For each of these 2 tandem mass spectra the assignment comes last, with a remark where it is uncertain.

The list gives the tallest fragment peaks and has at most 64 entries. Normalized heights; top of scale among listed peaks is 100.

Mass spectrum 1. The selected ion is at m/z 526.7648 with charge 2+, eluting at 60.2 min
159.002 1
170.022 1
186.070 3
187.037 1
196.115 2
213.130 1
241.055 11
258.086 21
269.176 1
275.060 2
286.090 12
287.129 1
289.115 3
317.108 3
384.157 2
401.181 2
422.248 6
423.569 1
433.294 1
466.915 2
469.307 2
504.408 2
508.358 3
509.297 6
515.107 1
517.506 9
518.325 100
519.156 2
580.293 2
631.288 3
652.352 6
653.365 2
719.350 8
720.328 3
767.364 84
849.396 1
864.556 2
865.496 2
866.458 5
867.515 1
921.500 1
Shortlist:
1. WVDMVFAGK, 0.99
Molecular formula: C50H73N11O12S
Cleavages seen: 5 of 8
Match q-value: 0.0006
Fragment ions: y4 422.25, y6 652.35, y7 767.36, y8 866.46, b3 401.18, b5 631.29, b7 849.40, y6 isotope 653.37

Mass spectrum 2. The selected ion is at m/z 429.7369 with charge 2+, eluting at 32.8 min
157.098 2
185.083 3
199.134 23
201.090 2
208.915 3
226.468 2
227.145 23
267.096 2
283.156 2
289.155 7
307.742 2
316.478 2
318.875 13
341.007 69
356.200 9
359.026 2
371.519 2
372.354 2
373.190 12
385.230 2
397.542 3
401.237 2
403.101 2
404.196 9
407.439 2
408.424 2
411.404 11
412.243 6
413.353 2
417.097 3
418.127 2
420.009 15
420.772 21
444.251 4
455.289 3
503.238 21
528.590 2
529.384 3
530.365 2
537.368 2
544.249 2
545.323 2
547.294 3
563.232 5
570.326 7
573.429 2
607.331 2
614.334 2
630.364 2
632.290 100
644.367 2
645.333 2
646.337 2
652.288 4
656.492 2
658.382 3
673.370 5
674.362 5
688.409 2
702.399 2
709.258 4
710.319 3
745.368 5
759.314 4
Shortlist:
1. LLEVDNR, 0.80
Fragment ions: y2 289.16, y3 404.20, y4 503.24, y5 632.29, y6 745.37, y6++ 373.19, b3 356.20, b4 455.29, b5 570.33

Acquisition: The enzyme used for digestion was trypsin. Instrument: LTQ Orbitrap Velos; fragmentation: CID.